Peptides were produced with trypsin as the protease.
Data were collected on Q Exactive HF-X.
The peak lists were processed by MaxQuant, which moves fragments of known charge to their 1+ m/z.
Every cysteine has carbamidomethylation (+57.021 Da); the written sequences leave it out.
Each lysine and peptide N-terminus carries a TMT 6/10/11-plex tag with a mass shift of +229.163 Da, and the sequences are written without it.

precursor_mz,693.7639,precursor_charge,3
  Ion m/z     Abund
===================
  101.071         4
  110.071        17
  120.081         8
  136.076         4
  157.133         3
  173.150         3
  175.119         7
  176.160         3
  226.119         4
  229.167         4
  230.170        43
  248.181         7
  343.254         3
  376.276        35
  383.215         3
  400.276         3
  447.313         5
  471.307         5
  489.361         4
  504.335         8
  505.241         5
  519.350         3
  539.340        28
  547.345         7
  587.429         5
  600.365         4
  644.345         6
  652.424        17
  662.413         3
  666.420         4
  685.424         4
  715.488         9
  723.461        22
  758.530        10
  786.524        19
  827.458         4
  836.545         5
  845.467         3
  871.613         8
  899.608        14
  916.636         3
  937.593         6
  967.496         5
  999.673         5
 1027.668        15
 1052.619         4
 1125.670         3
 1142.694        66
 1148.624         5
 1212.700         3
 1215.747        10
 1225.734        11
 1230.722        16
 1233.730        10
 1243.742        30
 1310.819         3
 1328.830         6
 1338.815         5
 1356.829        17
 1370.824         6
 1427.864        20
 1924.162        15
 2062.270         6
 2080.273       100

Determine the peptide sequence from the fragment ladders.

The 3+ precursor ion, m/z 693.7639, has neutral mass 2078.270 Da.

Stepping through the y ions from the C-terminus, beginning from water plus a proton (19.018):
y1 376.276: +357.258 = K(+229.16)
y2 539.340: +163.064 = Y
y3 652.424: +113.084 = L/I
y4 723.461: +71.037 = A
y5 836.545: +113.084 = L/I
y6 937.593: +101.048 = T
y7 1052.619: +115.026 = D
Gap between the last y ion and the whole peptide (MH+): 1026.66 = unidentified residues

b ladder from the N-terminus, baseline proton = 1.007:
b1 587.429: +586.422 = K(+229.16) with the terminal +229.16
b2 715.488: +128.059 = Q
b3 786.524: +71.036 = A
b4 899.608: +113.084 = L/I
b5 1027.668: +128.060 = Q
b6 1142.694: +115.026 = D
b7 1243.742: +101.048 = T
b8 1356.829: +113.087 = L/I
b9 1427.864: +71.035 = A
From the last b ion to the whole peptide (MH+, less water): 633.40 = unidentified residues

Sequence matched: KQALQDTLALYK (theoretical mass 2078.271 Da). The masses do not tell L from I, so that choice is not read from the ladders.

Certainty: 99%
Matched peaks: y1 at 376.276; y2 at 539.340; y3 at 652.424; y4 at 723.461; y5 at 836.545; y6 at 937.593; y7 at 1052.619; b1 at 587.429; b2 at 715.488; b3 at 786.524; b4 at 899.608; b5 at 1027.668; b6 at 1142.694; b7 at 1243.742; b8 at 1356.829; b9 at 1427.864; b6-NH3 at 1125.670; b7-H2O at 1225.734; b8-H2O at 1338.815; a3 at 758.530; a4 at 871.613; a5 at 999.673; a7 at 1215.747; a8 at 1328.830; imm(Q) at 101.071; imm(Y) at 136.076; cleaved tag at 230.170